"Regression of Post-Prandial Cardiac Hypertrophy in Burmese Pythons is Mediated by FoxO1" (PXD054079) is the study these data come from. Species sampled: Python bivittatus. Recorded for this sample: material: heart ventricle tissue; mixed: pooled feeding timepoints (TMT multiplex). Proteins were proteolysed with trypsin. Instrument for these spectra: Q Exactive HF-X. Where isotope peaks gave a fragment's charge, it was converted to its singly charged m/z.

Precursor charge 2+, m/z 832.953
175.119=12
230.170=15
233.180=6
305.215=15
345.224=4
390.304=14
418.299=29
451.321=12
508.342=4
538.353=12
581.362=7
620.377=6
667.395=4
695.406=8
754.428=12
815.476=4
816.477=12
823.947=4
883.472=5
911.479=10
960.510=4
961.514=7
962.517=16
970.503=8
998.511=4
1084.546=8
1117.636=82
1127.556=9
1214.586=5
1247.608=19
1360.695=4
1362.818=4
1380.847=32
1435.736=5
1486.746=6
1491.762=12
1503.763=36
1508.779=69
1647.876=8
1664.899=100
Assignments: 1664.90 = precursor; 418.30 = b(1); 1247.61 = y(8); 305.22 = cleaved tag; 390.30 = a(1); 538.35 = y(2); 754.43 = y(4); 451.32 = y(1); 911.48 = b(5); 1127.56 = b(7); 1084.55 = y(7); 970.50 = y(6); 695.41 = b(3); 581.36 = b(2); 883.47 = y(5); 1214.59 = b(8); 667.40 = y(3); 998.51 = b(6); 823.95 = precursor-H2O++
Possible identities:
1) [TMTpro]-IYNSESESK[TMTpro]: 99%
Modified residues: a TMTpro tag on the N-terminus and a TMTpro tag on K9 | Formula: C60[13C]14H119N13[15N]4O25 | Backbone bonds with an ion: 8 of 8 | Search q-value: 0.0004 | Protein's organism: Python bivittatus | Measured neutral mass: 1663.891 Da